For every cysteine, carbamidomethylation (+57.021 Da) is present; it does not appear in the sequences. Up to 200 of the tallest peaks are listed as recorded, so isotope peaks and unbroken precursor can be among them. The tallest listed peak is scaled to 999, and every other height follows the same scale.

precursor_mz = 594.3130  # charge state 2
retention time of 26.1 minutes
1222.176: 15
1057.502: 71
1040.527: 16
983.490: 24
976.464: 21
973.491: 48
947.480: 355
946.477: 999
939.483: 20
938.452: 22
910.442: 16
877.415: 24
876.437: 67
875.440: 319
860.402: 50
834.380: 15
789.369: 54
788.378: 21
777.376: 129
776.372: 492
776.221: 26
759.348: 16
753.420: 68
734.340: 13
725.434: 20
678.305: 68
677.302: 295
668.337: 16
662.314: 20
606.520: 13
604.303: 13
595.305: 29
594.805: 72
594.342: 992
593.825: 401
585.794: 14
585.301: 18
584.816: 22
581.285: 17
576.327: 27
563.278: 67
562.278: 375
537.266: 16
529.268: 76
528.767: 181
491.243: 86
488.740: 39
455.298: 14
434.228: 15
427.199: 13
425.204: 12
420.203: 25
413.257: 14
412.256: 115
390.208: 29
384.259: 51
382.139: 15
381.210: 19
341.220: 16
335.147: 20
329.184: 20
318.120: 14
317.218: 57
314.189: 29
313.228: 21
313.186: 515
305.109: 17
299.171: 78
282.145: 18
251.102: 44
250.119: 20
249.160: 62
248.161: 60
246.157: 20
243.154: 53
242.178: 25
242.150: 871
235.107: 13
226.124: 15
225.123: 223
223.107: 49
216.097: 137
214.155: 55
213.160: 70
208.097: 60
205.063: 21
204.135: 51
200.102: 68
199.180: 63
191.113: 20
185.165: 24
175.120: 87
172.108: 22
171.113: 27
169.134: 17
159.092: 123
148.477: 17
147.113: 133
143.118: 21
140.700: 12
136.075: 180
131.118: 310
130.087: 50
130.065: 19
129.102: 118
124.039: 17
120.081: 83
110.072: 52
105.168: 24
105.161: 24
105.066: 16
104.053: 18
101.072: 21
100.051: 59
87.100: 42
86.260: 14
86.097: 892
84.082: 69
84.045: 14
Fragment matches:
84.045: imm. Q-NH3
86.097: imm. L/I
87.100: imm. L/I iso1
101.072: imm. Q
143.118: internal-AV-CO
171.113: internal-AV
172.108: internal-QA-CO
175.120: y1
200.102: internal-QA
214.155: a2
225.123: b2-NH3
226.124: b2-NH3 iso1
242.150: b2
243.154: b2 iso1
299.171: internal-QAV
313.186: b3
314.189: b3 iso1
318.120: y2-NH3
335.147: y2
384.259: a4
412.256: b4
413.257: b4 iso1
491.243: y4
528.767: y10-H2O++
529.268: y10-H2O++ iso1
562.278: y5
563.278: y5 iso1
677.302: y6
678.305: y6 iso1
759.348: y7-NH3
776.372: y7
777.376: y7 iso1
875.440: y8
876.437: y8 iso1
946.477: y9
947.480: y9 iso1
1057.502: y10-NH3
Peptide: IQAVVDAGVCR (very strong)
Mods: only the fixed ones; Chemical formula: C49H86N16O16S; Monoisotopic mass: 1186.6128 Da; Mass error: -1.2 ppm; Intensity explained: 60%; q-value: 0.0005; Taxon: Psylliodes chrysocephalus; Precursor neutral mass: 1186.611 Da

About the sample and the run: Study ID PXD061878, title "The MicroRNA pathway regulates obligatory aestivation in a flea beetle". Species sampled: Psylliodes chrysocephalus. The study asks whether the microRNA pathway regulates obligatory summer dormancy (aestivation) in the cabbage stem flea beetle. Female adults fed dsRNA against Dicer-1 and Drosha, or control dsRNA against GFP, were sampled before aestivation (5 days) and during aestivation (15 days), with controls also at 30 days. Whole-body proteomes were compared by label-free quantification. Conditions of this sample: material: whole body, adult females (pool of 4). The protein sample was treated with trypsin for digestion. Instrument: Q Exactive (fragmentation by HCD).